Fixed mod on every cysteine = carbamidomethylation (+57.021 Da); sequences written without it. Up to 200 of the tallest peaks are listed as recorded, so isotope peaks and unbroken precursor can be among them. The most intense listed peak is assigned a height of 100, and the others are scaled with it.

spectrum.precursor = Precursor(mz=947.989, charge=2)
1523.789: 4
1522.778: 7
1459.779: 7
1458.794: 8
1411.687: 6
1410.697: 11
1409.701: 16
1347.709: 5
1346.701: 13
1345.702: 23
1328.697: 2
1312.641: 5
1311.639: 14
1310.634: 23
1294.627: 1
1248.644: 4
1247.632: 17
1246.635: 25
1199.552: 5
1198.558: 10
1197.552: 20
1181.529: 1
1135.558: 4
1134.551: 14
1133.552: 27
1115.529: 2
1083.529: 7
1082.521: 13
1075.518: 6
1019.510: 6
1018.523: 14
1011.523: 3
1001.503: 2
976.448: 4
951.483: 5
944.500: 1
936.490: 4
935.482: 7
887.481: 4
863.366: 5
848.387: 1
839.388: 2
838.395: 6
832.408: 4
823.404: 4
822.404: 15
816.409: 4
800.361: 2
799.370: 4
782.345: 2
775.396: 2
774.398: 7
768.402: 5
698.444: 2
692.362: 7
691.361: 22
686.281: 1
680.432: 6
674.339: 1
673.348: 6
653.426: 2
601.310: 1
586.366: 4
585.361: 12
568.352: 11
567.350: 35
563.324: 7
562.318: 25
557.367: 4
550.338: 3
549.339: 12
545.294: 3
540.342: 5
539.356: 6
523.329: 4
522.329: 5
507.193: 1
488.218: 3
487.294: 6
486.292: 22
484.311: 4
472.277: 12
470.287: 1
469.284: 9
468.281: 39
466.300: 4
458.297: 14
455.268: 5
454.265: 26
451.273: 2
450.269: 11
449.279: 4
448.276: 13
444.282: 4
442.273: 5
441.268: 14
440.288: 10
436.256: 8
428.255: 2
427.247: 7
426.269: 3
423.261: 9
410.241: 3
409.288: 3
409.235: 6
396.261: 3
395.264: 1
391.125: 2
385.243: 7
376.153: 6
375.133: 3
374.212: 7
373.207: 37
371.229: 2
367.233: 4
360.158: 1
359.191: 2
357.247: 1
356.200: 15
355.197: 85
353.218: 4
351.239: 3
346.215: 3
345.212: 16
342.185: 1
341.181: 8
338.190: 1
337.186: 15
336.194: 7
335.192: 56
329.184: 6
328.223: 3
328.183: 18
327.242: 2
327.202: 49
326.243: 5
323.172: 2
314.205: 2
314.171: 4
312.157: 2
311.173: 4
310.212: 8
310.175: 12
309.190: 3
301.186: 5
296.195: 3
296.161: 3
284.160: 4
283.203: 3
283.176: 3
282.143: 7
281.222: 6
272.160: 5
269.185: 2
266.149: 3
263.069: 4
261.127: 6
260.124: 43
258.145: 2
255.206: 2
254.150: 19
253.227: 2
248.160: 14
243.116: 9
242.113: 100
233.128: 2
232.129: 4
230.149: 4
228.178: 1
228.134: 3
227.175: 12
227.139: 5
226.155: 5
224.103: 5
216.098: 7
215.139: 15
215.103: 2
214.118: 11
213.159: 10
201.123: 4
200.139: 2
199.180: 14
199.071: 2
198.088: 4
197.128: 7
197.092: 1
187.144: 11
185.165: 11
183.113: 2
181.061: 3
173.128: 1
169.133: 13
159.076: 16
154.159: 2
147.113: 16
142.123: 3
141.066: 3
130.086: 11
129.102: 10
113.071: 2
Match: TGTIIVIDM(+15.99)LMENISTK
Est. probability: 0.70
Close rivals: TGTIIVIDMLM(+15.99)ENISTK [0.20]
The fragments leave the site open.
Protein match: Tyrosine-protein phosphatase non-receptor type 6 (PTPN6, P29350)
Location: 460-476
Species: Homo sapiens
Precursor neutral mass: 1893.963 Da
Ions assigned for the first candidate: 129.102 (y1-H2O), 130.086 (y1-NH3), 141.066 (b2-H2O), 147.113 (y1), 159.076 (b2), 173.128 (IS-CO internal), 183.113 (IS-H2O internal), 185.165 (IV-CO internal), 187.144 (TI-CO internal), 197.128 (TI-H2O internal), 199.180 (II-CO internal), 200.139 (NI-CO internal), 201.123 (IS internal), 213.159 (IV internal), 215.139 (TI internal), 227.175 (II internal), 228.134 (NI internal), 228.178 (II internal iso1), 230.149 (y2-H2O), 232.129 (a3), 242.113 (b3-H2O), 243.116 (b3-H2O iso1), 248.160 (y2), 254.150 (GTI-H2O internal), 260.124 (b3), 261.127 (M(+15.99)L internal), 263.069 (DM(+15.99) internal), 272.160 (GTI internal), 310.212 (TII-H2O internal), 326.243 (IIV internal), 328.183 (VID internal), 328.223 (TII internal), 329.184 (VID internal iso1), 335.192 (y3), 336.194 (y3 iso1), 345.212 (a4), 346.215 (a4 iso1), 355.197 (b4-H2O), 356.200 (b4-H2O iso1), 373.207 (b4), 374.212 (b4 iso1), 375.133 (MEN internal), 376.153 (IDM(+15.99) internal), 385.243 (GTII internal), 441.268 (IVID internal), 442.273 (IVID internal iso1), 448.276 (y4), 449.279 (y4 iso1), 458.297 (a5), 468.281 (b5-H2O), 469.284 (b5-H2O iso1), 470.287 (b5-H2O iso2), 486.292 (b5), 487.294 (b5 iso1), 488.218 (LMEN internal), 507.193 (DM(+15.99)LM internal), 545.294 (y5-NH3), 557.367 (a6), 562.318 (y5), 563.324 (y5 iso1), 567.350 (b6-H2O), 568.352 (b6-H2O iso1), 585.361 (b6), 586.366 (b6 iso1), 673.348 (y6-H2O), 674.339 (y6-NH3), 680.432 (b7-H2O), 691.361 (y6), 692.362 (y6 iso1), 698.444 (b7), 822.404 (y7), 823.404 (y7 iso1), 935.482 (y8), 936.490 (y8 iso1), 1018.523 (y9-CH4SO), 1082.521 (y9), 1083.529 (y9 iso1), 1133.552 (y10-CH4SO), 1134.551 (y10-CH4SO iso1), 1135.558 (y10-CH4SO iso2), 1197.552 (y10), 1198.558 (y10 iso1), 1199.552 (y10 iso2), 1246.635 (y11-CH4SO), 1247.632 (y11-CH4SO iso1), 1248.644 (y11-CH4SO iso2), 1310.634 (y11), 1311.639 (y11 iso1), 1312.641 (y11 iso2), 1345.702 (y12-CH4SO), 1346.701 (y12-CH4SO iso1), 1347.709 (y12-CH4SO iso2), 1409.701 (y12), 1410.697 (y12 iso1), 1458.794 (y13-CH4SO), 1522.778 (y13), 1523.789 (y13 iso1)

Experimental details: This one is from Homo sapiens. Protease used: trypsin. Fragmentation technique: HCD.